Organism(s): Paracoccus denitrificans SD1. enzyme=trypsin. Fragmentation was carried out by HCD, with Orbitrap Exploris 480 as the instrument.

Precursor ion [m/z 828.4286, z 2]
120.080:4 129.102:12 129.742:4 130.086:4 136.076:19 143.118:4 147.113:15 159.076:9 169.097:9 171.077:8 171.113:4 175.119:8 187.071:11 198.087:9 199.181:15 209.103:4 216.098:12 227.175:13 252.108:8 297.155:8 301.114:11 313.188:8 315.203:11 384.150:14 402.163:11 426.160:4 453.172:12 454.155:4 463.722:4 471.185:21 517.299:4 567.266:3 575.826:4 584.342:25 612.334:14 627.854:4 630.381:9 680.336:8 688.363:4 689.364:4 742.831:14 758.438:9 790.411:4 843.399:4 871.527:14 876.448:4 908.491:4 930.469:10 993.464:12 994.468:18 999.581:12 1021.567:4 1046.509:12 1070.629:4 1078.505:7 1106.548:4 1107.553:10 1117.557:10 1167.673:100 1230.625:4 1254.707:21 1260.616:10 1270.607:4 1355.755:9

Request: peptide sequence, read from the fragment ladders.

The precursor ion (m/z 828.4286, charge 2+) has a neutral mass of 1654.843 Da.

y ladder from the C-terminus, baseline water + proton = 19.018:
y1 147.113: +128.095 = K
y(n) 517.299: +370.186 = a gap, not read here
y(n) 630.381: +113.082 = L/I
y(n) 758.438: +128.057 = Q
y(n) 871.527: +113.089 = L/I
y(n) 999.581: +128.054 = Q
y(n) 1070.629: +71.048 = A
y(n) 1167.673: +97.044 = P
y(n) 1254.707: +87.034 = S
y(n) 1355.755: +101.048 = T
Spacing between the final y ion and MH+: 300.09 = a gap, not read here

b series, read from the N-terminus, starting from a proton (1.007):
b(n) 187.071: +186.064 = tentatively W, or A + D, or E + G, order unknown
b(n) 301.114: +114.043 = N
b(n) 402.163: +101.049 = T

Reading, N- to C-terminus: <gap 186.064>NTSPAQLQL<gap 370.186>K (unresolved stretches are given as masses). L = Leu or Ile.

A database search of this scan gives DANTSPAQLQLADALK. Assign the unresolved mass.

DA accounts for the 186.064 gap (calc. 186.064).
ADAL accounts for the 370.186 gap (calc. 370.185).
Peptide mass: 1654.853 Da (calculated).

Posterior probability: 0.90
Fragment assignments: y_1-H2O at 129.102, y_1-NH3 at 130.086, y_1 at 147.113, a_2 at 159.076, int(PA) at 169.097, b_2 at 187.071, int(NT-H2O) at 198.087, int(NT) at 216.098, int(PAQ) at 297.155, b_3 at 301.114, int(AQL) at 313.188, b_4-H2O at 384.150, b_4 at 402.163, b_5-H2O at 471.185, y_5 at 517.299, y_11-NH3++ at 575.826, y_11++ at 584.342, y_12++ at 627.854, y_6 at 630.381, y_7 at 758.438, y_8 at 871.527, y_9 at 999.581, y_10 at 1070.629, y_11 at 1167.673, y_12 at 1254.707, y_13 at 1355.755